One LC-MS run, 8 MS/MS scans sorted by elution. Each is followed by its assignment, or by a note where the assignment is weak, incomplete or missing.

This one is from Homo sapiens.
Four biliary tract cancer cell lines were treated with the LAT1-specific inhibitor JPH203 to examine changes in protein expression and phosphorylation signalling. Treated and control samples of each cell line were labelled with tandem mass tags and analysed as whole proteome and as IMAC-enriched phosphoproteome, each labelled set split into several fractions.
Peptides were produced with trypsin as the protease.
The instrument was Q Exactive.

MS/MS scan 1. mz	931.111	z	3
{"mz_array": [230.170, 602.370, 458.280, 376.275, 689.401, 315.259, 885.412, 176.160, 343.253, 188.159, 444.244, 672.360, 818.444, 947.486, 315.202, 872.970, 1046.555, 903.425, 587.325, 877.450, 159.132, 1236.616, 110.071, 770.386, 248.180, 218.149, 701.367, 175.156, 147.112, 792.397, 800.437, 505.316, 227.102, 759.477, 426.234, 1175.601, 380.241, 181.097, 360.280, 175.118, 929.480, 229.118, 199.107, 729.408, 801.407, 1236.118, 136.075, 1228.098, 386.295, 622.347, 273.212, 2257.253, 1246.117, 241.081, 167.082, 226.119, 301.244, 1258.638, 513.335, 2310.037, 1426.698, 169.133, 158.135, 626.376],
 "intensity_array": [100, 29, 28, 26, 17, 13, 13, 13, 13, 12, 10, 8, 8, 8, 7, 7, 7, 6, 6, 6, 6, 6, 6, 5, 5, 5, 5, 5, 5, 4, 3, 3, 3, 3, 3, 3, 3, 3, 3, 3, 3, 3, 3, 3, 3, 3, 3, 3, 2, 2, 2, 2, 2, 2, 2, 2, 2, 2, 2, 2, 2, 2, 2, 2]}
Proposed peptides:
1) (+229.16)-IDENS(+79.97)DK(+229.16)EM(+15.99)EVEESPEK(+229.16) (near certain)
Elemental formula: C105[13C]12H191N23[15N]3O47PS
Organism: Homo sapiens
Explained peaks: cleaved tag 230.170, y_3 602.370, b_2 458.280, y_1 376.275, y_4 689.401, a_1 315.259, b_6-H3PO4 885.412, b_1 343.253, y_5 818.444, y_6 947.486, y_7 1046.555, b_3 587.325, b_5-H3PO4 770.386, b_4 701.367, y_5-H2O 800.437, y_2 505.316, int. PE 227.102, y_8 1175.601, y_6-H2O 929.480, int. EV 229.118, int. PE-CO 199.107, y_9-CH4SO 1258.638

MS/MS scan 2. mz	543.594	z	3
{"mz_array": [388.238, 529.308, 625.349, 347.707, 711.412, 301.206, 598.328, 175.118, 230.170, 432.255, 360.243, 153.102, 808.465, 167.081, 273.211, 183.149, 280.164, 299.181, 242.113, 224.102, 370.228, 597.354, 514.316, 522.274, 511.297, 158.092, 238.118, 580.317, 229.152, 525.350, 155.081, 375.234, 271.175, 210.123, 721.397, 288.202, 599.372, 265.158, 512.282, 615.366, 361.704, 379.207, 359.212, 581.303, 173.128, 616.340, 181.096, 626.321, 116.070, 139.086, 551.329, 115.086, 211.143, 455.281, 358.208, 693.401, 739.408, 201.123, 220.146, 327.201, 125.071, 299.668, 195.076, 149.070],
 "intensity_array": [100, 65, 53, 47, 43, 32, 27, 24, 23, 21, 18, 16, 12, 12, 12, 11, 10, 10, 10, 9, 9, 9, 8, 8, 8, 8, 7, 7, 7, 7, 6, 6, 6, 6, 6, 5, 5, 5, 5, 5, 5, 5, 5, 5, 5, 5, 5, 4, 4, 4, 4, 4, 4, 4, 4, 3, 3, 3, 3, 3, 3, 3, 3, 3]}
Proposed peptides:
1) (+229.16)-ASPGT(+79.97)PLS(+79.97)PGSLR (near certain)
Elemental formula: C61[13C]4H112N17[15N]O26P2
Organism: Homo sapiens
Explained peaks: b_2 388.238, y_5 529.308, b_5-H3PO4 625.349, y_7-H3PO4 711.412, b_1 301.206, y_6-H3PO4 598.328, y_1 175.118, cleaved tag 230.170, y_4 432.255, a_2 360.243, y_8-H3PO4 808.465, a_1 273.211, int. PL-CO 183.149, int. SPG 242.113, int. SPG-H2O 224.102, b_2-H2O 370.228, y_5-H2O 511.297, y_1-NH3 158.092, int. PG 155.081, y_3 375.234, y_2-NH3 271.175, y_2 288.202, y_5(2+) 265.158, y_5-NH3 512.282, int. SL-CO 173.128, int. PL 211.143, y_3-NH3 358.208, int. SL 201.123, y_6-H3PO4(2+) 299.668

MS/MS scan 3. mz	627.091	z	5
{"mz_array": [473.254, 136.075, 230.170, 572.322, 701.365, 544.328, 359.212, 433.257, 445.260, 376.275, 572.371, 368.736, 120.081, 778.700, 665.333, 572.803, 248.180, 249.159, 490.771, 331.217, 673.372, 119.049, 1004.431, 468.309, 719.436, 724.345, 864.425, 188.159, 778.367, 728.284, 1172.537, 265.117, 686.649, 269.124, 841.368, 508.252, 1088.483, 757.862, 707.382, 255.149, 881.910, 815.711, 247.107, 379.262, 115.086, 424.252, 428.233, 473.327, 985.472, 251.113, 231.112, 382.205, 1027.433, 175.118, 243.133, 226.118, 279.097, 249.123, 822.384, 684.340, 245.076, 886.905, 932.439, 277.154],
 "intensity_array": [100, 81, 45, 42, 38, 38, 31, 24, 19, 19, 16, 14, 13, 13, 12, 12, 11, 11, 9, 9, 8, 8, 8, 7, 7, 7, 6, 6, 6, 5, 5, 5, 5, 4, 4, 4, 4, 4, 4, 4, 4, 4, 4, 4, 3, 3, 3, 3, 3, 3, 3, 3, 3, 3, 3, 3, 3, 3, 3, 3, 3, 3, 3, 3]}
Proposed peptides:
1) (+229.16)-ENVEYIEREES(+79.97)DGEYDEFGRK(+229.16) (very likely)
Elemental formula: C126[13C]8H202N31[15N]2O51P
Organism: Homo sapiens
Explained peaks: b_2 473.254, imm. Y 136.075, cleaved tag 230.170, b_3 572.322, b_4 701.365, a_3 544.328, b_1 359.212, y_5(2+) 433.257, a_2 445.260, y_1 376.275, y_3-NH3 572.371, y_4(2+) 368.736, imm. F 120.081, y_9(2+) 665.333, int. YI-CO 249.159, y_6(2+) 490.771, a_1 331.217, a_4 673.372, y_14-H2O(2+) 1004.431, y_4-NH3 719.436, b_5 864.425, y_5-H2O(2+) 424.252, int. IE 243.133, int. YD 279.097, b_4-NH3 684.340, int. DE 245.076, int. YI 277.154

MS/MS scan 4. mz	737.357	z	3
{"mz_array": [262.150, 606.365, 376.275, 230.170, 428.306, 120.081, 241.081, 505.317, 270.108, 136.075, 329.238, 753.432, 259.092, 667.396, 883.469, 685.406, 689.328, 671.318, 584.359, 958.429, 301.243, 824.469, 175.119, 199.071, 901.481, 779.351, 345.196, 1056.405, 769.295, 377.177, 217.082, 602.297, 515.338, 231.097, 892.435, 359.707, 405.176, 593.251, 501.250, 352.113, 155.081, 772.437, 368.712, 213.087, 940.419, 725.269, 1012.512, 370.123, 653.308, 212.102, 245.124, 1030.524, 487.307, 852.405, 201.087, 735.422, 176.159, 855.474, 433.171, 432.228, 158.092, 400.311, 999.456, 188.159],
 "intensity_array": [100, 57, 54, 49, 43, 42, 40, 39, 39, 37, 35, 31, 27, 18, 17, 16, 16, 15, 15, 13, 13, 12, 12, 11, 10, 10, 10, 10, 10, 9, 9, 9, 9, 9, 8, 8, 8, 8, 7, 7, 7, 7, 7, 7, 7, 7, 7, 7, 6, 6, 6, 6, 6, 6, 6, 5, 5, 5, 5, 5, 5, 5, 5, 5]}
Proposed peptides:
1) (+229.16)-VVSS(+79.97)TSEEEEAFTEK(+229.16) (likely)
2) (+229.16)-VVSST(+79.97)SEEEEAFTEK(+229.16) (long shot)
3) (+229.16)-VVSSTS(+79.97)EEEEAFTEK(+229.16) (long shot)
Organism: Homo sapiens
Explained peaks, taking the likeliest candidate: y_3 606.365, y_1 376.275, cleaved tag 230.170, b_2 428.306, imm. F 120.081, int. EE-H2O 241.081, y_2 505.317, b_1 329.238, y_4 753.432, int. EE 259.092, b_5-H3PO4 685.406, b_4-H3PO4 584.359, a_1 301.243, y_5 824.469, int. SE-H2O 199.071, b_7-H3PO4 901.481, int. SE 217.082, b_3 515.338, int. TE 231.097, b_6-H3PO4 772.437, int. TE-H2O 213.087, b_8-H3PO4 1030.524, y_2-H2O 487.307, b_6-H2O 852.405, int. EA 201.087, y_4-H2O 735.422, a_2 400.311, b_7 999.456

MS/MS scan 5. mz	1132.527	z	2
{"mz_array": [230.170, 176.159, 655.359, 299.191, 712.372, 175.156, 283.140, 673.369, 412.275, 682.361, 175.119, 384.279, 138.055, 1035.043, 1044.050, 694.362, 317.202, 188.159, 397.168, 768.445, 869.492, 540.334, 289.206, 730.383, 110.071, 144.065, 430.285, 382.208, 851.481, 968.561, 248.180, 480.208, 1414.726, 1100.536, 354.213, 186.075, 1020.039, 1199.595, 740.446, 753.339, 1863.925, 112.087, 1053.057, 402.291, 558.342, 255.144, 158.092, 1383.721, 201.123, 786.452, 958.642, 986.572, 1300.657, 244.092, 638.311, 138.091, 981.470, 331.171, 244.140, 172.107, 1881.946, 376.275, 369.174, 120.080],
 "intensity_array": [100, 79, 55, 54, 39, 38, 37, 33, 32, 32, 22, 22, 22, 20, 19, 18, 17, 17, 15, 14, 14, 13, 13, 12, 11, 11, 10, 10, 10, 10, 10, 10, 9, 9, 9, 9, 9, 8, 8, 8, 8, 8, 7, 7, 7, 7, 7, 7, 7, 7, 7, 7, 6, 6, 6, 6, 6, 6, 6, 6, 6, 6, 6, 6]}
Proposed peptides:
1) (+229.16)-S(+79.97)IQDLTVTGTEPGQVSS(+79.97)R (very likely)
2) (+229.16)-S(+79.97)IQDLTVTGTEPGQVS(+79.97)SR (long shot)
Elemental formula: C85[13C]4H153N24[15N]O39P2
Organism: Homo sapiens
Explained peaks, taking the likeliest candidate: cleaved tag 230.170, b_4-H3PO4 655.359, y_7-H3PO4 712.372, int. PGQ 283.140, b_2-H3PO4 412.275, y_1 175.119, b_1 397.168, b_5-H3PO4 768.445, b_6-H3PO4 869.492, b_3-H3PO4 540.334, int. PGQV 382.208, b_7-H3PO4 968.561, y_11-H3PO4 1100.536, y_12-H3PO4 1199.595, b_4 753.339, imm. R-NH3 112.087, y_1-NH3 158.092, y_13-H3PO4 1300.657, b_3 638.311, y_3-H3PO4 331.171, y_2-H3PO4 244.140, a_1 369.174

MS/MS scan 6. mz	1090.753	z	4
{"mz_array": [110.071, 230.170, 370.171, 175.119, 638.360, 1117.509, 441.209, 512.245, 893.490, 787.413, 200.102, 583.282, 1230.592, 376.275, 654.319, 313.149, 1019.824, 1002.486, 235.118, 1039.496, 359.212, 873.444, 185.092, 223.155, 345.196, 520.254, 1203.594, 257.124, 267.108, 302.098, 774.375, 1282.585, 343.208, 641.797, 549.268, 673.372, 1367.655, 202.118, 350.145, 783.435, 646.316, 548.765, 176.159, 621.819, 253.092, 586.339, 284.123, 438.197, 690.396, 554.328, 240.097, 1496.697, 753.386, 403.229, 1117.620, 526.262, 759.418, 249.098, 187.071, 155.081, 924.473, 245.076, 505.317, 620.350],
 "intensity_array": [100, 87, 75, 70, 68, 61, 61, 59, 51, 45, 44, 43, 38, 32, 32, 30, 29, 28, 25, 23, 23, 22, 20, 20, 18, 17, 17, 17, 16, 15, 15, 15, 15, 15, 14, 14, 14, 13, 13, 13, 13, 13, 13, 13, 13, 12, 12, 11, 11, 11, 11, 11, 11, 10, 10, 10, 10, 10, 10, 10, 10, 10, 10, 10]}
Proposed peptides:
1) (+229.16)-ELNSNHDGADETS(+79.97)EK(+229.16)EQQEAIEHIDEVQNEIDR (toss-up)
2) (+229.16)-ELNSNHDGADET(+79.97)SEK(+229.16)EQQEAIEHIDEVQNEIDR (toss-up)
Organism: Homo sapiens
Explained peaks, taking the likeliest candidate: imm. H 110.071, cleaved tag 230.170, y_1 175.119, y_9 1117.509, b_5 787.413, y_10 1230.592, y_8 1002.486, b_7 1039.496, b_1 359.212, y_7 873.444, b_7(2+) 520.254, y_6 774.375, b_10 1282.585, b_10(2+) 641.797, b_8(2+) iso1 549.268, b_4 673.372, y_11 1367.655, y_3(2+) 202.118, y_5 646.316, b_8(2+) 548.765, b_3 586.339, y_12 1496.697, y_3 403.229, a_5 759.418, b_6 924.473

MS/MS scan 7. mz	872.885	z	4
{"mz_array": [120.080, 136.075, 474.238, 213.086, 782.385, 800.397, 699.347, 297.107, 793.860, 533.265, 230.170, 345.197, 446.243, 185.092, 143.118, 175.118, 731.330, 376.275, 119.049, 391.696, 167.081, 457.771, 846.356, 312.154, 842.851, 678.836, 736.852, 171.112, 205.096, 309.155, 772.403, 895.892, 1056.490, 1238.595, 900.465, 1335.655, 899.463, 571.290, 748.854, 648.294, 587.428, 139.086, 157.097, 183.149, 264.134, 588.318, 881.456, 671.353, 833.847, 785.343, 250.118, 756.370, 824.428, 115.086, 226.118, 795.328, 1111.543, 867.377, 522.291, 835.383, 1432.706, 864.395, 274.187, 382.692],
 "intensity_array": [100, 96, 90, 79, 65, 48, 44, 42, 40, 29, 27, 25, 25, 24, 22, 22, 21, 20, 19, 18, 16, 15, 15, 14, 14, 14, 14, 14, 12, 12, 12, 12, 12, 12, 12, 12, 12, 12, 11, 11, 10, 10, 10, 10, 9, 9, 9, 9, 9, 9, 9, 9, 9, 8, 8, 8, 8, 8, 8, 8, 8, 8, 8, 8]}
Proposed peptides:
1) (+229.16)-DEPQTVPDVPSFGES(+79.97)PPLS(+79.97)PIDM(+15.99)DTQER (likely)
2) (+229.16)-DEPQTVPDVPS(+79.97)FGESPPLS(+79.97)PIDM(+15.99)DTQER (long shot)
Organism: Homo sapiens
Explained peaks, taking the likeliest candidate: imm. F 120.080, b_2 474.238, b_5-H2O 782.385, b_5 800.397, b_4 699.347, y_4 533.265, cleaved tag 230.170, b_1 345.197, a_2 446.243, y_1 175.118, y_6-CH4SO 731.330, y_7-CH4SO 846.356, int. VPD 312.154, a_5 772.403, y_9-CH4SO 1056.490, b_6 iso1 900.465, b_6 899.463, b_3 571.290, y_13-H3PO4(2+) 748.854, y_5 648.294, b_6-H2O 881.456, a_4 671.353, y_6 795.328, b_8 1111.543

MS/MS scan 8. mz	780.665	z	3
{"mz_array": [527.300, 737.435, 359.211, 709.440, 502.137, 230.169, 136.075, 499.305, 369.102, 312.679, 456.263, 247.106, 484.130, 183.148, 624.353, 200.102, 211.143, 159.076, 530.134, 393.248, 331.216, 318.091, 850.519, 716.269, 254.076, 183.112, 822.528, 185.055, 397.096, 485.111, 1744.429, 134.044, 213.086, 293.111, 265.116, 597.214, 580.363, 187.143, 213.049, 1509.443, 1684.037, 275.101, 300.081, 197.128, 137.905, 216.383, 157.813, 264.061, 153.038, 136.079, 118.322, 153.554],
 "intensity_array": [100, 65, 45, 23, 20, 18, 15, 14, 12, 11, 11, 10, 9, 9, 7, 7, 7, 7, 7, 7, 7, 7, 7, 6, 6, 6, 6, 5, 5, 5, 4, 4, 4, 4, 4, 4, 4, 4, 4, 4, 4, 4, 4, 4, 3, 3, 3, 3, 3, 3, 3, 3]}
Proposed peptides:
1) (+229.16)-EPAPLLS(+79.97)AQYETLSDS(+79.97)DD (long shot)
2) (+229.16)-EPAPLLS(+79.97)AQYETLS(+79.97)DSDD (long shot)
3) (+229.16)-EPAPLLS(+79.97)AQYET(+79.97)LSDSDD (long shot)
4) (+229.16)-EPAPLLS(+79.97)AQY(+79.97)ETLSDSDD (long shot)
Explained peaks, taking the likeliest candidate: b_3 527.300, b_5 737.435, b_1 359.211, a_5 709.440, cleaved tag 230.169, imm. Y 136.075, a_3 499.305, b_2 456.263, int. PL-CO 183.148, b_4 624.353, int. AQ 200.102, int. PL 211.143, a_1 331.216, y_3-H3PO4 318.091, b_6 850.519, a_6 822.528, y_1 134.044, int. YE 293.111, int. YE-CO 265.116, int. YE-H2O 275.101